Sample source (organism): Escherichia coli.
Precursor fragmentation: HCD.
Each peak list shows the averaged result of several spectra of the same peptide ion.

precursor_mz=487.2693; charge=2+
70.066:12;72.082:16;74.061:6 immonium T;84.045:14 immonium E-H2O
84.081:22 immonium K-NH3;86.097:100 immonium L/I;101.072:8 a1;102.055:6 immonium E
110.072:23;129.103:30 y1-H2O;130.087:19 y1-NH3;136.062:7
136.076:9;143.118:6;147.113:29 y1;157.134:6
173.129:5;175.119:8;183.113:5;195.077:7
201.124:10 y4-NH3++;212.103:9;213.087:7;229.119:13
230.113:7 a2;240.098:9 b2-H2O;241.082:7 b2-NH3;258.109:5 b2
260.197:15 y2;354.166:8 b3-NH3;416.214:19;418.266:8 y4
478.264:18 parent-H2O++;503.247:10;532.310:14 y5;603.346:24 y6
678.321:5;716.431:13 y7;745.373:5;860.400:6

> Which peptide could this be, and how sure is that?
{"QELANGTLK": 0.99}

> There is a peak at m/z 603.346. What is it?
For m/z 603.346, the assignment is y6: the last 6 residues (ANGTLK), charge 1+.

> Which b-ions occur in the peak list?
b2.